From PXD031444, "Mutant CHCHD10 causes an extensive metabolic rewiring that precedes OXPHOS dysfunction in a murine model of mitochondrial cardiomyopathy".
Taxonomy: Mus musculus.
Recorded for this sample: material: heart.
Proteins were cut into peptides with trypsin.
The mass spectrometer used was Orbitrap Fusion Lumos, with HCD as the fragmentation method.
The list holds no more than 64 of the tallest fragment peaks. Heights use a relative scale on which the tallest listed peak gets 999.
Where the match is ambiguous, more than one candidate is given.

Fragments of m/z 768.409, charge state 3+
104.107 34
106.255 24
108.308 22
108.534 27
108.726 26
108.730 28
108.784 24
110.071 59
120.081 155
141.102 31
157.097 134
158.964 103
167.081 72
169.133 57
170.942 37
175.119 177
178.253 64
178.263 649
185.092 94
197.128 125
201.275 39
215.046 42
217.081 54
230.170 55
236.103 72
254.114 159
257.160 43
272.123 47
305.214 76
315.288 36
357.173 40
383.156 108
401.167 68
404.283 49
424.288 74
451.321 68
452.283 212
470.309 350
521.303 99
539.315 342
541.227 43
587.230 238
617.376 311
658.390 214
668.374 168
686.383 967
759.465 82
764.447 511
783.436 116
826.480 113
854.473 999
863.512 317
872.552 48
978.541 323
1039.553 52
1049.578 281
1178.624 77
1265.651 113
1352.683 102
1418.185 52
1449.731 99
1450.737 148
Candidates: {"[+304.2071]-FSFPAPSSEADVFFPVVR": "almost certain"}
Modifications: a TMTpro tag on the N-terminus
Elemental formula: C104[13C]7H160N22[15N]2O29
Backbone bonds with an ion: 15 of 17
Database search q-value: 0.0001
Protein: AHNAK nucleoprotein 2 (Ahnak2, A0A7N9VR94)
Taxon: Mus musculus
Order not fixed by the main ion series: P15-V17
Assigned peaks: 120.081 (F immonium) | 157.097 (PS-CO internal) | 167.081 (PS-H2O internal) | 169.133 (PV-CO internal) | 175.119 (y1) | 185.092 (PS internal) | 197.128 (PV internal) | 217.081 (SE internal) | 254.114 (PSS-H2O internal) | 257.160 (y2-NH3) | 272.123 (PSS internal) | 305.214 (cleaved tag) | 401.167 (PSSE internal) | 424.288 (a1) | 452.283 (b1) | 470.309 (y4) | 521.303 (b2-H2O) | 539.315 (b2) | 587.230 (PSSEAD internal) | 617.376 (y5) | 658.390 (a3) | 668.374 (b3-H2O) | 686.383 (b3) | 764.447 (y6) | 783.436 (b4) | 826.480 (a5) | 854.473 (b5) | 863.512 (y7) | 978.541 (y8) | 1049.578 (y9) | 1178.624 (y10) | 1265.651 (y11) | 1352.683 (y12) | 1449.731 (y13) | 1450.737 (y13 13C)